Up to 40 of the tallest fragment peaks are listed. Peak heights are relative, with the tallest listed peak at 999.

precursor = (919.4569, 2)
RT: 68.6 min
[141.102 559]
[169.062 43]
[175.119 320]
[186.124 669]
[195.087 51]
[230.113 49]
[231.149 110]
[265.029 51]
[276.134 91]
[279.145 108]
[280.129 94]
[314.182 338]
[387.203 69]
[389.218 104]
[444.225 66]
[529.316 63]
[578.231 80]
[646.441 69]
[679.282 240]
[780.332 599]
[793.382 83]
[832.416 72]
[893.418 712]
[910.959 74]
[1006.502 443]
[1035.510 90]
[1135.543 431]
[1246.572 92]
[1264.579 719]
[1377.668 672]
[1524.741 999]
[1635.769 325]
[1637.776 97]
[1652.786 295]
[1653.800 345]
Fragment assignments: 175.119 y1, 578.231 y4, 679.282 y5, 780.332 y6, 893.418 y7, 1006.502 y8, 1135.543 y9, 1264.579 y10, 1377.668 y11, 1524.741 y12, 1652.786 y13, 186.124 b1, 314.182 b2, 832.416 b6, 1246.572 y10-H2O, 1635.769 y13-NH3, 444.225 b3-NH3, 910.959 prec-NH3++, 230.113 internal-TQ, 276.134 internal-QF, 389.218 internal-QFL, 1653.800 y13 M+1
Best match: [Carbamidomethyl]-KQFLEELLTTQC[Carbamidomethyl]DR
Estimated confidence: highly likely, 85%
Mods: carbamidomethylation on the N-terminus and carbamidomethylation on C12
Precursor error: -2.6 ppm
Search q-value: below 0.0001
Neutral mass: 1836.899 Da

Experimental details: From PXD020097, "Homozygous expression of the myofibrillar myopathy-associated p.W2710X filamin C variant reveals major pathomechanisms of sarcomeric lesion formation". Sample origin: Mus musculus. Recorded for this sample: material: soleus muscle fiber sarcoplasm, laser-microdissected; extract: tryptic digest. The protease here was trypsin. Tandem mass spectra were obtained on Q Exactive.